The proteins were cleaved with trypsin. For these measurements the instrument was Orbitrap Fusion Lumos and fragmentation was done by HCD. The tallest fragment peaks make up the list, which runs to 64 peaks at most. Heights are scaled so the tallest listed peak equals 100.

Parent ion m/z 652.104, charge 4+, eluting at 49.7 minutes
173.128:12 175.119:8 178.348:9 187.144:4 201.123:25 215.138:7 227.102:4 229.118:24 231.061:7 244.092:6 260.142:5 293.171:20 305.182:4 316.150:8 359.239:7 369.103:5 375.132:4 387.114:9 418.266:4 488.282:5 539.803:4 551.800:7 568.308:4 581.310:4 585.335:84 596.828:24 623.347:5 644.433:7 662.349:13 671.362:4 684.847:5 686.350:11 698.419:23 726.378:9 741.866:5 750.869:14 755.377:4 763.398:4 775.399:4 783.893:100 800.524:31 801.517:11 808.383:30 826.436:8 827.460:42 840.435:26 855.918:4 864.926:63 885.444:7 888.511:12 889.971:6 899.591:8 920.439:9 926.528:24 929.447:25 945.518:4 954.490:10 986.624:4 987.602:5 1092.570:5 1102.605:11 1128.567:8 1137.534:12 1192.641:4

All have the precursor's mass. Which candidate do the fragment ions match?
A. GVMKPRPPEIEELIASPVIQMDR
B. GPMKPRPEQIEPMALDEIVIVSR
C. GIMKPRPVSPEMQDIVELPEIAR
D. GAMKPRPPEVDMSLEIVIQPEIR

C

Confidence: 0.99
Assignments: y1 175.119; internal DI-CO 201.123; internal PE 227.102; internal DI 229.118; internal QD 244.092; internal MK 260.142; y5^2 293.171; y3 359.239; internal MQD 375.132; y4 488.282; y5-NH3 568.308; y5 585.335; b11^2 596.828; b12^2 662.349; y6 698.419; b13^2 726.378; b14^2 783.893; y7 827.460; b15^2 840.435; b16^2 889.971; y8 926.528; b17^2 954.490; b11 1192.641